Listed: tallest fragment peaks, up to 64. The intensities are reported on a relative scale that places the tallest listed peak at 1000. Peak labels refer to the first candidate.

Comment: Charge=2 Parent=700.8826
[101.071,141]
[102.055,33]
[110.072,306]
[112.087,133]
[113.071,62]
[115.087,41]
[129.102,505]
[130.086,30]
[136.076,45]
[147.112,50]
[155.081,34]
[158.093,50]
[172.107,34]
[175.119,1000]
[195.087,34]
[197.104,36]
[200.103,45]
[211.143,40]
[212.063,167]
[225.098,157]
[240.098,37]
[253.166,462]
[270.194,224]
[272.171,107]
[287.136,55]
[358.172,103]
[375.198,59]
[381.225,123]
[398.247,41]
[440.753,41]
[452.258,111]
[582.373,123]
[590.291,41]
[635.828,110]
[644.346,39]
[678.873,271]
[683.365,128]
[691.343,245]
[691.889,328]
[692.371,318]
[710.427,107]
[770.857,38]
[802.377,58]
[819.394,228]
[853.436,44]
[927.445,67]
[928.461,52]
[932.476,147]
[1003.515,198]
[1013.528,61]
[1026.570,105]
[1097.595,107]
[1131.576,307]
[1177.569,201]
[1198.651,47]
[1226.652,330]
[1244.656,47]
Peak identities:
y1 +R: 175.119
y3 +AE: 375.198
y5 +SQ: 590.291
y6 +T: 691.343
y7 +Q: 819.394
y8 +L: 932.476
y9 +A: 1003.515
y10 +Q: 1131.576
y11²⁺ +R: 644.346
b2 +LR: 270.194
b3 +Q: 398.247
b5 +AL: 582.373
b6 +Q: 710.427
b9 +TSQ: 1026.570
b10 +A: 1097.595
b11 +E: 1226.652
y1-NH3: 158.093
y2-NH3: 287.136
y3-NH3: 358.172
y7-NH3: 802.377
y11-NH3²⁺: 635.828
b2-NH3: 253.166
b3-NH3: 381.225
b4-NH3: 452.258
b8-H2O²⁺: 440.753
a11: 1198.651
parent-H2O²⁺: 691.889
parent-NH3²⁺: 692.371
internal-QA-CO: 172.107
internal-QA: 200.103
Q immonium: 101.071
E immonium: 102.055
R-NH3 immonium: 112.087
Candidates:
  LRQALQTSQAER (0.99)
Calculated monoisotopic mass: 1399.7532 Da
Precursor error: -1.8 ppm
Explained intensity: 68%
Bond coverage: 10 of 11
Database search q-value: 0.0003
Protein match: Cingulin (Cgn, P59242)
Species: Mus musculus
Observed mass: 1399.751 Da
Stretches of unproven order: S8-Q9

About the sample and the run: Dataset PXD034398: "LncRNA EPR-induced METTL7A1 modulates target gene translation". Taxonomy: Mus musculus. Proteins were subjected to digestion with trypsin. The spectra were recorded on Q Exactive.